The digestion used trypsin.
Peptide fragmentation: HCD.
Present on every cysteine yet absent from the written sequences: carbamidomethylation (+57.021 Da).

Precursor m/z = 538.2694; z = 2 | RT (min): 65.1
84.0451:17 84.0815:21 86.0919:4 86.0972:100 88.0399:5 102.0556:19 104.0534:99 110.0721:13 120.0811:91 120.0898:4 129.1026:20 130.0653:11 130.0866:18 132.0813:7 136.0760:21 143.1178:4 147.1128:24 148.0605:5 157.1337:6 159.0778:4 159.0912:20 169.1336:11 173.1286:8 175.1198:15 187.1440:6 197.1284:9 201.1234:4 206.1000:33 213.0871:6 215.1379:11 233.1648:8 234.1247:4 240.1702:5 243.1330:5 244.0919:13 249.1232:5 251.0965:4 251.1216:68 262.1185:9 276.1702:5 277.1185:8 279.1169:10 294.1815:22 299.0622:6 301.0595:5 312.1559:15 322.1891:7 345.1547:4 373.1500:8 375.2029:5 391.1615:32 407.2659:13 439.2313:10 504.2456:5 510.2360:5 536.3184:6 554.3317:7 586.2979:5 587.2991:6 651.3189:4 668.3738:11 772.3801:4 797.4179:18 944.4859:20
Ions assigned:
* 86.0972 = Imm-L/I
* 104.0534 = Imm-M
* 120.0811 = Imm-F
* 251.1216 = a2
* 391.1615 = FEN internal
* 147.1128 = y1
* 294.1815 = y2
* 84.0815 = Imm-K-NH3
* 129.1026 = y1-H2O
* 944.4859 = y7
* 102.0556 = Imm-E
* 130.0866 = y1-NH3
* 797.4179 = y6
* 84.0451 = Imm-E-H2O
* 407.2659 = y3
* 244.0919 = EN internal
* 668.3738 = y5
* 279.1169 = b2
* 262.1185 = NF internal
* 277.1185 = FE internal
* 373.1500 = FEN-H2O internal
* 554.3317 = y4
* 504.2456 = ENFL internal
* 276.1702 = y2-H2O
* 375.2029 = NFL internal
* 249.1232 = FE-CO internal
* 234.1247 = NF-CO internal
Sequences that fit:
* MFENFLFK, probability 99%
Modifications: none
Elemental formula: C53H74N10O12S
Monoisotopic mass: 1074.5208 Da
Intensity explained: 69%
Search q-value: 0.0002
Order not fixed by the main ion series: none